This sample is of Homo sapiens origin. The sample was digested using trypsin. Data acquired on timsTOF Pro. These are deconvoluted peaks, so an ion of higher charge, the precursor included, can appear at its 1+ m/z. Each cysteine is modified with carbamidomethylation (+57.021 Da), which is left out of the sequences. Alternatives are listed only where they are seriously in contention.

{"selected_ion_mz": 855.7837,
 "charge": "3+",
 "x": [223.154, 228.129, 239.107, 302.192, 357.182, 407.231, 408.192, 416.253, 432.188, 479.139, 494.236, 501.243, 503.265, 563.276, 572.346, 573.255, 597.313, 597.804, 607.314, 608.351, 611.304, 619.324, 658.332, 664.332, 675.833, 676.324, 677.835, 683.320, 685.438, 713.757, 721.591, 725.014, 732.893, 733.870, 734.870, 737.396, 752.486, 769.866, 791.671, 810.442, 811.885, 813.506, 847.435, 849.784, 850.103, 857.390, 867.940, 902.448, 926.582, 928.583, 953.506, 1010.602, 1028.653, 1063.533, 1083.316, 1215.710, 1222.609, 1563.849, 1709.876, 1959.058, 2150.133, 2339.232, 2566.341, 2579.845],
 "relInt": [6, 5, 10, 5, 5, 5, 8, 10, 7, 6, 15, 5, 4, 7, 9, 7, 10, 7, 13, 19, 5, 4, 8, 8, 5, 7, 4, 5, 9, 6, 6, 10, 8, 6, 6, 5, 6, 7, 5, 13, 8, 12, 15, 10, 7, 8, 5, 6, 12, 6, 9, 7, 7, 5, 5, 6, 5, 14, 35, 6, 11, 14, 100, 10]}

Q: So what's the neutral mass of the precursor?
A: The value is 2564.329 Da, the product of (m/z − 1.00728) and 3.

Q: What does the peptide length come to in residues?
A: Residues: 23.

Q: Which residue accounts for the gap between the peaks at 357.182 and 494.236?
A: The difference is 137.054, which corresponds to histidine (H), residue mass 137.059.

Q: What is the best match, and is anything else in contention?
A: NLEHLTHGGYVESTTLQIRPATK
Match probability: 99%

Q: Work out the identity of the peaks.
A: 239.107 [b(4)-NH3 2+], 357.182 [b(3)], 416.253 [y(4)], 494.236 [b(4)], 572.346 [y(5)], 607.314 [b(5)], 608.351 [y(11) 2+], 611.304 [b(11) 2+], 675.833 [b(12) 2+], 685.438 [y(6)], 769.866 [b(14) 2+], 811.885 [b(15)-NH3 2+], 813.506 [y(7)], 849.784 [prec-H2O 3+], 850.103 [prec-NH3 3+], 867.940 [b(16)-H2O 2+], 902.448 [b(8)], 926.582 [y(8)], 1010.602 [y(9)-NH3], 1215.710 [y(11)], 1959.058 [y(18)], 2150.133 [b(19)]